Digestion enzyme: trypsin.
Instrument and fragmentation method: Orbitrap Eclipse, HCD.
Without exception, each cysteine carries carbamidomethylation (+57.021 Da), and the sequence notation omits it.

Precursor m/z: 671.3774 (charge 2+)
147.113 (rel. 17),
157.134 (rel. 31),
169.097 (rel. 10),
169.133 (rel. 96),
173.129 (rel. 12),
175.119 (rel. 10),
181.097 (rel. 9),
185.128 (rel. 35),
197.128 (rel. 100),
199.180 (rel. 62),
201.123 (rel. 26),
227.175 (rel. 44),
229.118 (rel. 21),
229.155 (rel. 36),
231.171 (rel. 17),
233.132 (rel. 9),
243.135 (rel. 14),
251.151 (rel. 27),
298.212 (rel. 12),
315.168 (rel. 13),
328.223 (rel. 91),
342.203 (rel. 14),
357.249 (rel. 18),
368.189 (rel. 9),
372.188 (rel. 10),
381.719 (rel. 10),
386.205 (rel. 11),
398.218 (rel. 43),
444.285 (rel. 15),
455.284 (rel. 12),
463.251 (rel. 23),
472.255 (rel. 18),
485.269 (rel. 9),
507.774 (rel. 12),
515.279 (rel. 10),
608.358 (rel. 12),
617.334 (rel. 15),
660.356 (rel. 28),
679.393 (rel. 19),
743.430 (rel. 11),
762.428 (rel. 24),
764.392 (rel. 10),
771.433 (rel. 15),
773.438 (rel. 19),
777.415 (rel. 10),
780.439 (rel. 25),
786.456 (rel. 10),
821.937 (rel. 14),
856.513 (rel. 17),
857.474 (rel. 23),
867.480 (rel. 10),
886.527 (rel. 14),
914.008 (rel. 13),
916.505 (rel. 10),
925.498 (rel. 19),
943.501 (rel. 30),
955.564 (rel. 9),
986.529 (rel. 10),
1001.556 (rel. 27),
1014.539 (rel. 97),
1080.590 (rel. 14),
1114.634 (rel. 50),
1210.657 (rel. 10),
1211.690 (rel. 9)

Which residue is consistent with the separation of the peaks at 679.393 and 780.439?
The step is 101.046; threonine (T) has residue mass 101.048 and matches it.

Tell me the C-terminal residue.
Leucine or isoleucine (L/I).

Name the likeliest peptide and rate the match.
IHFPLATYAPVI
Match probability: 0.99

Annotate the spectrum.
231.17 y2; 251.15 b2; 328.22 y3; 381.72 b7-H2O^2+; 398.22 b3; 463.25 b8-H2O^2+; 472.26 b8^2+; 507.77 b9^2+; 608.36 b5; 679.39 b6; 762.43 b7-H2O; 780.44 b7; 925.50 b8-H2O; 943.50 b8; 1014.54 b9; 1210.66 b11

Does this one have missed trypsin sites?
No site was missed.

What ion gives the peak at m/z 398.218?
m/z 398.218 represents b3, namely the first 3 residues (IHF), charge 1+.